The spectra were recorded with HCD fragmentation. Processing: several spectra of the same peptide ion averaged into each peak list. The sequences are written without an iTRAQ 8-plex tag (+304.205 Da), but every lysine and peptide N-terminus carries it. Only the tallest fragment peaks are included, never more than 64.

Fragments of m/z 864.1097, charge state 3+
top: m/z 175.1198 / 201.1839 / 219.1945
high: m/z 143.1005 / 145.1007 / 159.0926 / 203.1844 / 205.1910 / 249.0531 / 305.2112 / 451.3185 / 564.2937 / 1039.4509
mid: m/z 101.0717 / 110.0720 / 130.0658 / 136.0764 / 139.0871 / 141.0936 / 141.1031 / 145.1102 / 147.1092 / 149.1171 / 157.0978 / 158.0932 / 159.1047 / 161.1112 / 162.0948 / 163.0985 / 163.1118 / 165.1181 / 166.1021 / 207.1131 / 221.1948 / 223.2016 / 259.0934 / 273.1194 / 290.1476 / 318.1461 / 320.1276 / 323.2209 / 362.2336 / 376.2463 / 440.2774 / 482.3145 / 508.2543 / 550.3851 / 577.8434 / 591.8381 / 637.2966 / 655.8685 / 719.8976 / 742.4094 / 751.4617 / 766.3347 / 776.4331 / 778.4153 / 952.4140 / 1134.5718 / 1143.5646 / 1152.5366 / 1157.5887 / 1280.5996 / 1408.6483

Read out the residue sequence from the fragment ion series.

The precursor, m/z 864.1097 with charge state 3+, has neutral mass 2589.307 Da.

The y ladder begins at 19.018 (water plus a proton) and is read from the C-terminus:
y1 175.1198: +156.1020 = R
y2 290.1476: +115.0278 = D
y4 508.2543: +218.1067 = a gap consistent with A + F
y5 637.2966: +129.0423 = E
y6 766.3347: +129.0381 = E
y7 952.4140: +186.0793 = W
y8 1039.4509: +87.0369 = S
y9 1152.5366: +113.0857 = L/I
y10 1280.5996: +128.0630 = Q
y11 1408.6483: +128.0487 = Q
Spacing between the final y ion and MH+: 1181.67 = unidentified residues

Take a proton (1.007) as the start and read the b series from the N-terminus:
b1 362.2336: +361.2263 = G with the terminal +304.21
b3 564.2937: +202.0601 = a gap consistent with A + M, or C + V, or D + S

Across the two ladders, b 564.2937 to the complement of y 1408.6483: 618.38 = a gap consistent with K(+304.21) + W

From these steps alone: G(202.0601 Da)(618.38 Da)QQLSWEE(218.1067 Da)DR. I and L are not distinguished.

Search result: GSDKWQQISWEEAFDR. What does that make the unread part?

202.0601: SD, 202.059 by calculation
618.38: K[iTRAQ8plex]W, 618.380 by calculation
218.1067: AF, 218.106 by calculation
Total: 2589.307 Da calculated, 2589.307 Da from the precursor.

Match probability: 99%
Peak assignments: 175.1198 -> y1 +R; 290.1476 -> y2 +D; 508.2543 -> y4 +AF; 637.2966 -> y5 +E; 766.3347 -> y6 +E; 952.4140 -> y7 +W; 1039.4509 -> y8 +S; 1152.5366 -> y9 +I; 1280.5996 -> y10 +Q; 1408.6483 -> y11 +Q; 362.2336 -> b1 +G; 564.2937 -> b3 +SD; 591.8381 -> b5^2 +KW; 655.8685 -> b6^2 +Q; 719.8976 -> b7^2 +Q; 776.4331 -> b8^2 +I; 158.0932 -> y1-17; 273.1194 -> y2-17; 101.0717 -> Imm-Q; 159.0926 -> Imm-W; 305.2112 -> cleaved tag